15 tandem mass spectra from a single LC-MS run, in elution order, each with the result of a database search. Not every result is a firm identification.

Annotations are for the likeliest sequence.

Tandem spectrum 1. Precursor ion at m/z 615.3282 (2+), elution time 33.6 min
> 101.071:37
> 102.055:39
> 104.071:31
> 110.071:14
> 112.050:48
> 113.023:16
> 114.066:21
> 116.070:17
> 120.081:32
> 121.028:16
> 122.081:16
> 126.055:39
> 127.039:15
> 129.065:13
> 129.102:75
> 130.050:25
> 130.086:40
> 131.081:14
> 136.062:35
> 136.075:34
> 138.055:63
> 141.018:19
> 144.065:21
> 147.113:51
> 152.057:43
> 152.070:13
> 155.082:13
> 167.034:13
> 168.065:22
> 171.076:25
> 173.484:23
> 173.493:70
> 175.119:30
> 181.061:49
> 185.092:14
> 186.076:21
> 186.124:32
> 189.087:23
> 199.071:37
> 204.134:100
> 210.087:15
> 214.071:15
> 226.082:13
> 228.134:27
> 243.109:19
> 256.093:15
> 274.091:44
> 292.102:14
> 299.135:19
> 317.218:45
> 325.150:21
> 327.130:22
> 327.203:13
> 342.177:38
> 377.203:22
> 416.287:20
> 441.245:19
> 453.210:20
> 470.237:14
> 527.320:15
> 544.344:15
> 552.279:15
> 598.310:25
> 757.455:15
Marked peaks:
- y1, 147.113
- y2, 204.134
- y3, 317.218
- y4, 416.287
- y5, 544.344
- y7, 757.455
- y1-18, 129.102
- y1-17, 130.086
- y2-18, 186.124
- y5-17, 527.320
- b2-18, 199.071
- b3-18, 256.093
- b4-18, 327.130
- a1, 102.055
- a2, 189.087
- internal-VQV, 327.203
- internal-QNV, 342.177
- internal-NVQV, 441.245
- internal-QNVQ, 470.237
- imm. Q, 101.071
Best hit: ESGAQNVQVIGK
Estimated probability: 0.99
Alternatives: none in contention
PTMs: none
Precursor error: +0.6 ppm

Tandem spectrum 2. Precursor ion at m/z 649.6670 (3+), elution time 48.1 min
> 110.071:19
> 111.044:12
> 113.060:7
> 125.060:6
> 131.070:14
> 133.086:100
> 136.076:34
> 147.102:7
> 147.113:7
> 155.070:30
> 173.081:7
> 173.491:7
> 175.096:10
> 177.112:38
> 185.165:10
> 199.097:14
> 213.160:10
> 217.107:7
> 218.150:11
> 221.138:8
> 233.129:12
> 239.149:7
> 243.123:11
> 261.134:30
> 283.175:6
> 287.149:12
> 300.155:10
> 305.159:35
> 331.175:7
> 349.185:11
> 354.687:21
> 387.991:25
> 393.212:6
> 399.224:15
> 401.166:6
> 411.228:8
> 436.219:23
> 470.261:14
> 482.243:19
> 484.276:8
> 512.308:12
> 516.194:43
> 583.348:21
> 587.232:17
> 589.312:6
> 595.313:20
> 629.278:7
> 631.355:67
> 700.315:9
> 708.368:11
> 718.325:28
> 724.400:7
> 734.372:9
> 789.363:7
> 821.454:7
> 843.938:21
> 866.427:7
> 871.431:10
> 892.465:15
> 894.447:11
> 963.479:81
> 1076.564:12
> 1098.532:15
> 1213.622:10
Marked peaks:
- y1, 147.113
- y2, 218.150
- y7, 866.427
- y8, 963.479
- y8(2+), 482.243
- y9, 1076.564
- y10, 1213.622
- y15(2+), 843.938
- y16(2+), 892.465
- y16(3+), 595.313
- b7, 734.372
- b8, 871.431
- b8(2+), 436.219
- a2, 233.129
- imm. H, 110.071
- imm. Y, 136.076
Best hit: YPGTTTIHLPYNELEAK
Estimated probability: 0.99
Alternatives: none in contention
PTMs: none
Precursor error: +0.3 ppm

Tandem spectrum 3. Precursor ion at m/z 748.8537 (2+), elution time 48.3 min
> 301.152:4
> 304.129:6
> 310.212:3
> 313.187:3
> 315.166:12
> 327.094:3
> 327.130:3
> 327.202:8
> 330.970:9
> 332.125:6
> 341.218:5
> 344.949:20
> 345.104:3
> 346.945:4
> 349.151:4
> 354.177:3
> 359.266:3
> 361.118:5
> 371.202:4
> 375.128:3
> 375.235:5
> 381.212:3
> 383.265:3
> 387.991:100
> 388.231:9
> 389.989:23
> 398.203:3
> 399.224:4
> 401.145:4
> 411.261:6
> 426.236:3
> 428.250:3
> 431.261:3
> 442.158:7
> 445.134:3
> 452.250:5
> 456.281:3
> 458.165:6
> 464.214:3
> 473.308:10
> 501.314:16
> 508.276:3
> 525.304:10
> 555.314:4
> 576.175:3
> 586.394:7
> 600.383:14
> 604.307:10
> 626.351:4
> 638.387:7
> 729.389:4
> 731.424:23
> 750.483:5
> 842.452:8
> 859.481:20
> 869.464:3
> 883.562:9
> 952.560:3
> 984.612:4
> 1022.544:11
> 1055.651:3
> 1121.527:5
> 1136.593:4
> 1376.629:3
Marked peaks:
- y3, 388.231
- y4, 501.314
- y5, 600.383
- y6, 731.424
- y7, 859.481
- y8, 1022.544
- y9, 1136.593
- b3, 361.118
- y3-17, 371.202
- y7-17, 842.452
- internal-VLN, 327.202
Best hit: MDNNYQMVLNVR
Estimated probability: 0.99
Alternatives: none in contention
PTMs: none
Precursor error: +1.1 ppm

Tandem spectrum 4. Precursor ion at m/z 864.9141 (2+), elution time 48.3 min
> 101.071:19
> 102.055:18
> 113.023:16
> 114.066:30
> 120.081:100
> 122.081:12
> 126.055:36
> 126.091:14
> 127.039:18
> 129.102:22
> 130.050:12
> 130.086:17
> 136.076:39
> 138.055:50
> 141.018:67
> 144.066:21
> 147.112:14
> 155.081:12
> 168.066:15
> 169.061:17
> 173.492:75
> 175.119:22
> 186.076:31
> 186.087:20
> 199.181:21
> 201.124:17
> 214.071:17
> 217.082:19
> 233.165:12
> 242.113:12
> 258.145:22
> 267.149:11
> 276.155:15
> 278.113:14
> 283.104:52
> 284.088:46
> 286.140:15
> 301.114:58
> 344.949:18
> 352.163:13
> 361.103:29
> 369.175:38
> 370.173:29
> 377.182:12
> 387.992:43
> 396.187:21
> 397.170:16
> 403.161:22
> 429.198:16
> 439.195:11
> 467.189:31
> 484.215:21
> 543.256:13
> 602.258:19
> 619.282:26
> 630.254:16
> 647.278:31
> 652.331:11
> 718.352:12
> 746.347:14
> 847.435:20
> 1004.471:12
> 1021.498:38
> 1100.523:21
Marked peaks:
- y1, 147.112
- y2, 276.155
- y5, 652.331
- y9, 1021.498
- b2, 186.087
- b3, 301.114
- y1-18, 129.102
- y1-17, 130.086
- y2-18, 258.145
- y9-17, 1004.471
- b2-17, 169.061
- b3-18, 283.104
- b3-17, 284.088
- b4-18, 396.187
- b4-17, 397.170
- b5-18, 543.256
- a1, 101.071
- internal-PGS, 242.113
- internal-GDL, 286.140
- internal-PGSQ, 370.173
- internal-NYV, 377.182
- internal-PGSQN, 484.215
- internal-PGSQNY, 647.278
- imm. E, 102.055
- imm. F, 120.081
- imm. Y, 136.076
Best hit: QGDLFFPGSQNYVEK
Estimated probability: 0.90
Alternatives: none in contention
PTMs: none
Precursor error: -1.1 ppm

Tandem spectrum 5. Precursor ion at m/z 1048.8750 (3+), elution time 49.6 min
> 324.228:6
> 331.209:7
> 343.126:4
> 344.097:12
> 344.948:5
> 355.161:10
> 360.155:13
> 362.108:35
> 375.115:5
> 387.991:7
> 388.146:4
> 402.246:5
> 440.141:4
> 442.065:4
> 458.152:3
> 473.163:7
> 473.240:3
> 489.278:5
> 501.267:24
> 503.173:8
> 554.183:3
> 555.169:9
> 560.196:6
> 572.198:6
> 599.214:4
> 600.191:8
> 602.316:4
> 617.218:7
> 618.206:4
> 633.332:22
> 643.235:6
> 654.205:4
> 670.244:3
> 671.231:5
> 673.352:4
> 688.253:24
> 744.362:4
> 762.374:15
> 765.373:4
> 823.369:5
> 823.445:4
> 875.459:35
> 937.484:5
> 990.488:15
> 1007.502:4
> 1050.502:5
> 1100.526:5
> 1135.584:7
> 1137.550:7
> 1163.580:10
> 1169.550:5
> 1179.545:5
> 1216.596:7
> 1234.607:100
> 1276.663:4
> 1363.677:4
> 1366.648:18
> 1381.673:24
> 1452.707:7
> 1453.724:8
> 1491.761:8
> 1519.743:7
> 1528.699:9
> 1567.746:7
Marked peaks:
- y4, 501.267
- y5, 602.316
- y6, 673.352
- b7, 823.445
- b8, 937.484
- b10, 1163.580
- b11, 1276.663
- b13, 1519.743
- a10, 1135.584
- a13, 1491.761
Best hit: IVQPNRDNPEINEPILVESWQATPEQK
Estimated probability: 0.90
Alternatives: none in contention
PTMs: none
Precursor error: +4.6 ppm

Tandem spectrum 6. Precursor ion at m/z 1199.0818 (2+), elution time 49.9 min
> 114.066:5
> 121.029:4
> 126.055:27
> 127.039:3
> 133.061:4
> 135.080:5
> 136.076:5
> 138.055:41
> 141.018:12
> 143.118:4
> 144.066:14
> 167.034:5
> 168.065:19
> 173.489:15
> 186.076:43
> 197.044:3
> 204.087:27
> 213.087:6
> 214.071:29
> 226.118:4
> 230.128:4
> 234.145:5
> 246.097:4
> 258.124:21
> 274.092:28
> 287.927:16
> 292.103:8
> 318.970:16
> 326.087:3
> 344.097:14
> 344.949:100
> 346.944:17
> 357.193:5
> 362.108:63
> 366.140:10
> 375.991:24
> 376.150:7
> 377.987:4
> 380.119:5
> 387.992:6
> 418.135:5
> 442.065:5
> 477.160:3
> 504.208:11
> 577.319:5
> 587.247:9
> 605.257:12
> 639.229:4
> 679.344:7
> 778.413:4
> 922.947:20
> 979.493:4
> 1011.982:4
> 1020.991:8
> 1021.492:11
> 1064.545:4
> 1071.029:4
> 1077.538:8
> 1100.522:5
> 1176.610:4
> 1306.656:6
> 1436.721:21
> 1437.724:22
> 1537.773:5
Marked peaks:
- y2, 234.145
- y6, 679.344
- y7, 778.413
- y10, 1077.538
- y11, 1176.610
- y13, 1436.721
- y14, 1537.773
- y18(2+), 1020.991
- b2, 258.124
- b3, 357.193
- y18-18(2+), 1011.982
- a2, 230.128
- imm. Y, 136.076
- y18(2+) 13C, 1021.492
- y13 13C, 1437.724
Best hit: WAVPDYQTPYVNNAVNTMVSK
Estimated probability: 0.90
Alternatives: none in contention
PTMs: none
Precursor error: +0.8 ppm

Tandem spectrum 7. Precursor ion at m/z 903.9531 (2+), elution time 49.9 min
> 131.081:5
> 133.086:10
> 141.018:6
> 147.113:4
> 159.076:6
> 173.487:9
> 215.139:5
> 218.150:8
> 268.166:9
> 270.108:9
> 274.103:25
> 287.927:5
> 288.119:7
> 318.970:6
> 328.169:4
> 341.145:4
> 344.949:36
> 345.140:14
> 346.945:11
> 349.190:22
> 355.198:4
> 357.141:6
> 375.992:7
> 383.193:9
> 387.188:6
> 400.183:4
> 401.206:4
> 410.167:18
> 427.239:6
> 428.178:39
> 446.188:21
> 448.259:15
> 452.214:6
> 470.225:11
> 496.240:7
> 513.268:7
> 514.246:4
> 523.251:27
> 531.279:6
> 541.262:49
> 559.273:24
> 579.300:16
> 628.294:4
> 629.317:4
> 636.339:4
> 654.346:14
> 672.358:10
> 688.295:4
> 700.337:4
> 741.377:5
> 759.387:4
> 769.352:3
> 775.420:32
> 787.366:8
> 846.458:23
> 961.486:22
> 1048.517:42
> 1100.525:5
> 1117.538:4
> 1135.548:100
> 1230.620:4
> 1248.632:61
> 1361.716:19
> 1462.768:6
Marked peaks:
- y1, 147.113
- y2, 218.150
- y3, 349.190
- y4, 448.259
- y5, 579.300
- y7, 775.420
- y8, 846.458
- y9, 961.486
- y10, 1048.517
- y11, 1135.548
- y12, 1248.632
- y13, 1361.716
- y14, 1462.768
- b2, 159.076
- b3, 274.103
- b4, 345.140
- b5, 446.188
- b6, 559.273
- b7, 672.358
- b8, 759.387
- y11-18, 1117.538
- y12-18, 1230.620
- b5-18, 428.178
- b6-18, 541.262
- b7-18, 654.346
- b8-18, 741.377
- a2, 131.081
- a6, 531.279
- internal-TL, 215.139
- internal-APV, 268.166
- internal-DAT-18, 270.108
- internal-DAT, 288.119
- internal-PVM, 328.169
- internal-DAPV, 383.193
- internal-DATL, 401.206
- internal-PVMV, 427.239
- internal-PVMVMA, 629.317
Best hit: SADATLLSSDAPVMVMAK
Estimated probability: 0.99
Alternatives: none in contention
PTMs: none
Precursor error: +0.7 ppm

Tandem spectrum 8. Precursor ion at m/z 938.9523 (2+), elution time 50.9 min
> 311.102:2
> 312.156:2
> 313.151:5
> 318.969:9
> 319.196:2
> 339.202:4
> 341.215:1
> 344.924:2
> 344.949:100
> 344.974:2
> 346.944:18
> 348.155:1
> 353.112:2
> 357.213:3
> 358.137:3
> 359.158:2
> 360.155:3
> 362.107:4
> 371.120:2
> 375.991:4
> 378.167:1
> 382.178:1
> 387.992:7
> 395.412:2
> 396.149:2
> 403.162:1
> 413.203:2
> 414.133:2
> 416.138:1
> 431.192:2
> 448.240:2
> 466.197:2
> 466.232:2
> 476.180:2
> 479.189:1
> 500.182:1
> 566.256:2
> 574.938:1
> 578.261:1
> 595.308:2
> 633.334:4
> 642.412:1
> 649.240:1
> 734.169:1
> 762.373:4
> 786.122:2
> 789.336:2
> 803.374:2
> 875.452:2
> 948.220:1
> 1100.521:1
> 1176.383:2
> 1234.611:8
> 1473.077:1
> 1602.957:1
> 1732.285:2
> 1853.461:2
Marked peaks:
- y3, 319.196
- y4, 448.240
- y5, 595.308
- b3, 357.213
- b3-18, 339.202
Best hit: DKITQEEGYAFFEATK
Estimated probability: 0.90
Alternatives: none in contention
PTMs: none
Precursor error: +0.5 ppm

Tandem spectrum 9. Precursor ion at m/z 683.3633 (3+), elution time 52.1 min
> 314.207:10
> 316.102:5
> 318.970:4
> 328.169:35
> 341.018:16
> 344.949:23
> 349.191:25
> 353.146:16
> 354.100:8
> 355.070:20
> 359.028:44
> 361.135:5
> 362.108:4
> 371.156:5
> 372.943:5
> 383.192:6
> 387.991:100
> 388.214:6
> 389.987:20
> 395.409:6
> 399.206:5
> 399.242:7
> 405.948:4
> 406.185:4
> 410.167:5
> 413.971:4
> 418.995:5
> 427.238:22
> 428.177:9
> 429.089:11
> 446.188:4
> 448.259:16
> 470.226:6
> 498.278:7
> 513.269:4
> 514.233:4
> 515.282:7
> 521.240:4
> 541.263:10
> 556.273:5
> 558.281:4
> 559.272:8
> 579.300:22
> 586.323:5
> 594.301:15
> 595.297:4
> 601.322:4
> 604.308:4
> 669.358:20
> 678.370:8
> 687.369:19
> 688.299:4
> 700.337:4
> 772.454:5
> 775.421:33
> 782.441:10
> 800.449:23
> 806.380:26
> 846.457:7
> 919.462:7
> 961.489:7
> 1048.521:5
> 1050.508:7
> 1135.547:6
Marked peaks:
- y3, 349.191
- y4, 448.259
- y5, 579.300
- y6, 678.370
- y7, 775.421
- y7(2+), 388.214
- y8, 846.457
- y9, 961.489
- y10, 1048.521
- y11, 1135.547
- b5, 515.282
- b6, 586.323
- b7, 687.369
- b8, 800.449
- y11-18(2+), 559.272
- b7-18, 669.358
- b8-18, 782.441
- a8, 772.454
- internal-LLS, 314.207
- internal-PVM, 328.169
- internal-SSDA, 361.135
- internal-SDAP, 371.156
- internal-DAPV, 383.192
- internal-APVM, 399.206
- internal-PVMV, 427.238
- internal-PVMVM, 558.281
Best hit: LKSADATLLSSDAPVMVMAK
Estimated probability: 0.99
Alternatives: none in contention
PTMs: none
Precursor error: -0.6 ppm

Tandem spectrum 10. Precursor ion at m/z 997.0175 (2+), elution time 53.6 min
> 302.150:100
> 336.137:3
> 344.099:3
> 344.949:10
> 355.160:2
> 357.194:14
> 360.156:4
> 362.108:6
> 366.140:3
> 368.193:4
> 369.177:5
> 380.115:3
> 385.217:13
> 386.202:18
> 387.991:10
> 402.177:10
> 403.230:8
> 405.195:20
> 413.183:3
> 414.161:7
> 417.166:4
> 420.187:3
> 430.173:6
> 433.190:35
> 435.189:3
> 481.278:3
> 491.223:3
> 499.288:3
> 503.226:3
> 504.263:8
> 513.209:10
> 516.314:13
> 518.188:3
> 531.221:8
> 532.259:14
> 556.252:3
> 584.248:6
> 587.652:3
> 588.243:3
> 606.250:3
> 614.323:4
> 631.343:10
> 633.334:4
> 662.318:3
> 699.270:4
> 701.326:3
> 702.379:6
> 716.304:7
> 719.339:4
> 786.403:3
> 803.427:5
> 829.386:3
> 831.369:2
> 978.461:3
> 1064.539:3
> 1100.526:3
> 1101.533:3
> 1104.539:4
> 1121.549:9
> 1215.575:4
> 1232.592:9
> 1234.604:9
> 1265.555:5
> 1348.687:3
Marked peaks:
- y3, 403.230
- y4, 516.314
- y5, 631.343
- y6, 702.379
- y7, 803.427
- y9(2+), 504.263
- y10, 1064.539
- y13, 1348.687
- y3-18, 385.217
- y3-17, 386.202
- y4-17, 499.288
- y7-17, 786.403
- y11-17, 1104.539
- y12-17, 1232.592
- internal-PGF, 302.150
- internal-GFM, 336.137
- internal-PGFM, 433.190
- internal-FTAD, 435.189
- internal-PGFMV, 532.259
Best hit: VIPGFMVQGGGFTADLQQK
Estimated probability: 0.99
Alternatives: none in contention
PTMs: none
Precursor error: +3.3 ppm

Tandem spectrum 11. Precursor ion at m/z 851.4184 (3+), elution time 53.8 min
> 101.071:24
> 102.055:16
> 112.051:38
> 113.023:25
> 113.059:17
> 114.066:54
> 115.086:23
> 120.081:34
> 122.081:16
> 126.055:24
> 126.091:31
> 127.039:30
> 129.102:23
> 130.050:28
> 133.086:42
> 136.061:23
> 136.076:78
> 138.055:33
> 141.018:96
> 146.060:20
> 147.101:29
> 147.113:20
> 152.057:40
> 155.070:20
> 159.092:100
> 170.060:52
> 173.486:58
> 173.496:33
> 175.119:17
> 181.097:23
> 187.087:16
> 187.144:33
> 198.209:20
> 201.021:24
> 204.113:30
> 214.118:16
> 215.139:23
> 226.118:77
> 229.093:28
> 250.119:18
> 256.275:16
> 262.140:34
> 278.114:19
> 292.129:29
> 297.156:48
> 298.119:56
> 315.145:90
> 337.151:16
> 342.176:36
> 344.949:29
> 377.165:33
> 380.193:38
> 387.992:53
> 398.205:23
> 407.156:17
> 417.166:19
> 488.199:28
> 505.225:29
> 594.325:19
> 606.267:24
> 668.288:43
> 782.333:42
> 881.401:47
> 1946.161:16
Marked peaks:
- y1, 147.113
- y2, 262.140
- y3, 377.165
- y4, 505.225
- y5, 668.288
- y6, 782.333
- y7, 881.401
- b2, 315.145
- b4, 606.267
- y1-18, 129.102
- y4-17, 488.199
- b2-17, 298.119
- internal-PQA, 297.156
- internal-LNN, 342.176
- internal-PQAT, 398.205
- internal-YQD, 407.156
- imm. Q, 101.071
- imm. Y, 136.076
- imm. W, 159.092
Best hit: WQYQPQATLTLNNIVNYQDDK
Estimated probability: 0.90
Alternatives: none in contention
PTMs: none
Precursor error: -0.4 ppm

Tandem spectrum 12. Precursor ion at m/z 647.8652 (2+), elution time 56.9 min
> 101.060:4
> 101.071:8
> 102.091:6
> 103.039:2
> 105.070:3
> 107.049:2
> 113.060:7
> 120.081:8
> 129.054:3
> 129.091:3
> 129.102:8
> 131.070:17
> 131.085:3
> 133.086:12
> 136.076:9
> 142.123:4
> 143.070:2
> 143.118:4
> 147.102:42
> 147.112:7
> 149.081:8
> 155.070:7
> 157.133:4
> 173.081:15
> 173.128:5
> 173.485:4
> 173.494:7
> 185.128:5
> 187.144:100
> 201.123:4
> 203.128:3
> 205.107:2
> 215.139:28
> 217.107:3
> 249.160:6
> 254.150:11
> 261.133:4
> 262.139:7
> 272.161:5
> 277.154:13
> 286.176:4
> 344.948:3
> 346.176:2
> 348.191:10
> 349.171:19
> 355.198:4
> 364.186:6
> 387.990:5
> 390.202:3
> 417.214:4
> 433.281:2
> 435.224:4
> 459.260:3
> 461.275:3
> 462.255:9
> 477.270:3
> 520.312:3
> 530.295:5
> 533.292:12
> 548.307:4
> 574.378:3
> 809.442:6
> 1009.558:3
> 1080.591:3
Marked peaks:
- y1, 147.112
- y2, 262.139
- y3, 349.171
- y4, 462.255
- y5, 533.292
- y7, 809.442
- y9, 1009.558
- y10, 1080.591
- b2, 215.139
- b3, 286.176
- y1-18, 129.102
- b4-18, 355.198
- a2, 187.144
- internal-LA-28, 157.133
- internal-SI-28, 173.128
- internal-LA, 185.128
- internal-SI, 201.123
- internal-IY-28, 249.160
- internal-LAS-18, 254.150
- internal-LAS, 272.161
- internal-IY, 277.154
- internal-SIY-18, 346.176
- internal-YLA, 348.191
- internal-SIY, 364.186
- internal-ASIY, 435.224
- internal-IYLA, 461.275
- internal-SIYL, 477.270
- imm. Y, 136.076
Best hit: TLASIYLAISDK
Estimated probability: 0.99
Alternatives: none in contention
PTMs: none
Precursor error: -1.7 ppm

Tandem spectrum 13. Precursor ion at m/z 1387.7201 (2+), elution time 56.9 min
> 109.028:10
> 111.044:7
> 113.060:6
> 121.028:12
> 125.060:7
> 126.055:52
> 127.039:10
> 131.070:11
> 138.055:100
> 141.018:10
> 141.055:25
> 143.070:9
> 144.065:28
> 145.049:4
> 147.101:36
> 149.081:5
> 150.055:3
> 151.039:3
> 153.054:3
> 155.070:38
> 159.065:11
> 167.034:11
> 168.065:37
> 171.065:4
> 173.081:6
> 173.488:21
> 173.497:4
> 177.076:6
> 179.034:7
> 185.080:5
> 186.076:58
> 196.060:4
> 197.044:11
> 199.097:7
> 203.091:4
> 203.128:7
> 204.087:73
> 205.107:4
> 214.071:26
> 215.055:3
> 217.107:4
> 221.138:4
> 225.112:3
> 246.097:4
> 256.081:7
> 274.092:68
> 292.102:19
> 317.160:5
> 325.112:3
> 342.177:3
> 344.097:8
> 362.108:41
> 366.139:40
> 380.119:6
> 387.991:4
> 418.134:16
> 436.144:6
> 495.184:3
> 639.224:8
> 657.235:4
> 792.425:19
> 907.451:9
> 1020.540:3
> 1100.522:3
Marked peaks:
- y7, 792.425
- y8, 907.451
- y9, 1020.540
- b3, 342.177
Best hit: VNQLDTQLTLNNADTLIDPTGNLYK
Estimated probability: 0.60
Alternatives: anything else (confidence 0.40)

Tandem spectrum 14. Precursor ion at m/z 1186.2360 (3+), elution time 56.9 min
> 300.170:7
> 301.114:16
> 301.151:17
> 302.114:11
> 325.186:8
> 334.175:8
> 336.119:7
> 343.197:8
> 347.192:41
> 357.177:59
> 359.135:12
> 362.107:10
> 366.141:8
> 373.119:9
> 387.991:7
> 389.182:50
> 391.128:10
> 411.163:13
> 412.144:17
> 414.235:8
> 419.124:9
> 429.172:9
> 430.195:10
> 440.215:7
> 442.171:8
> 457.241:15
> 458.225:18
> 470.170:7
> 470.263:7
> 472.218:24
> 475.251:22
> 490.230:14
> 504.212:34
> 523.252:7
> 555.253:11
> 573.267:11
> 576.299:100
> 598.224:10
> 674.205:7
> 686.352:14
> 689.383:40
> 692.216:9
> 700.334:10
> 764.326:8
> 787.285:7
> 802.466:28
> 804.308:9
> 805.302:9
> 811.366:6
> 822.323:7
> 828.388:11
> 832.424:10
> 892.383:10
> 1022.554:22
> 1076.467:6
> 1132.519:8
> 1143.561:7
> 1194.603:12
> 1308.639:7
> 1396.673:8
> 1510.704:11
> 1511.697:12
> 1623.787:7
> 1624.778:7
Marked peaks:
- y3, 347.192
- y4, 475.251
- y5, 576.299
- y6, 689.383
- y7, 802.466
- y9, 1022.554
- b3, 357.177
- b4, 504.212
- b6, 764.326
- b7, 892.383
- y4-18, 457.241
- y4-17, 458.225
- b4-64, 440.215
- b6-64, 700.334
- b7-64, 828.388
- b9-18, 1076.467
- b10-64, 1143.561
- internal-WL, 300.170
- internal-QGD, 301.114
- internal-TQA, 301.151
- internal-DW, 302.114
- internal-TLQ-18, 325.186
- internal-GYL, 334.175
- internal-TLQ, 343.197
- internal-NM[+15.9949]P, 359.135
- internal-ENM[+15.9949]-18, 373.119
- internal-PYQ, 389.182
- internal-ENM[+15.9949], 391.128
- internal-ITQA, 414.235
- internal-QQGD, 429.172
- internal-IDSN, 430.195
- internal-GDWL, 472.218
- internal-PYQT, 490.230
Best hit: IENM[+15.9949]PYQTTLQQGDWLIDSNGNGYLITQAEK
Estimated probability: 0.90
Alternatives: none in contention
PTMs: oxidation on M4
Precursor error: +1.0 ppm

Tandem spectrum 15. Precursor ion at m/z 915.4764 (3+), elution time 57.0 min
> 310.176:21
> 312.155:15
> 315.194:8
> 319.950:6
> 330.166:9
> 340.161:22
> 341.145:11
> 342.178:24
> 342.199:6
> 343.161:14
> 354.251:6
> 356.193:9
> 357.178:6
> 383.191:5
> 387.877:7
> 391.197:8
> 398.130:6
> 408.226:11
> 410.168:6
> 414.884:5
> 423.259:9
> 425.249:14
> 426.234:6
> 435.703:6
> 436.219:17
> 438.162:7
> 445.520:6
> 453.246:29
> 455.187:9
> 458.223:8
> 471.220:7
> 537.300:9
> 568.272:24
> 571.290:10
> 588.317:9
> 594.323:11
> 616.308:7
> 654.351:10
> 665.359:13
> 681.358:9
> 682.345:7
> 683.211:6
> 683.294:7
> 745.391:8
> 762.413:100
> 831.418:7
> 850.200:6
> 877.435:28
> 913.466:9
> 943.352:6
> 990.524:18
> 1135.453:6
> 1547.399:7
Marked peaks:
- y2, 310.176
- y3, 423.259
- y4, 537.300
- y5, 594.323
- y6, 665.359
- y7, 762.413
- y8, 877.435
- y9, 990.524
- b3, 342.178
- y7-17, 745.391
- internal-LDT-18, 312.155
- internal-LDT, 330.166
- internal-PAGN, 340.161
- internal-DPAG, 341.145
- internal-LID, 342.199
- internal-NQL, 356.193
- internal-QLD, 357.178
- internal-NLY, 391.197
- internal-PAGNL, 453.246
- internal-QLDT, 458.223
- internal-NQLD, 471.220
- internal-PAGNLY, 616.308
Best hit: VNQLDTQLTLNNADTLIDPAGNLYK
Estimated probability: 0.90
Alternatives: none in contention
PTMs: none
Precursor error: +1.7 ppm

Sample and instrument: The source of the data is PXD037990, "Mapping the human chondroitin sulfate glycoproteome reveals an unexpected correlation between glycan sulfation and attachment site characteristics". Sample conditions: organism: Homo sapiens; material: urine; clinical group: healthy; extract: strong anion exchange enriched chondroitin sulfate glycopeptides. The digest was prepared with trypsin. Mass spectrometer: Orbitrap Fusion. Fragmentation method: HCD.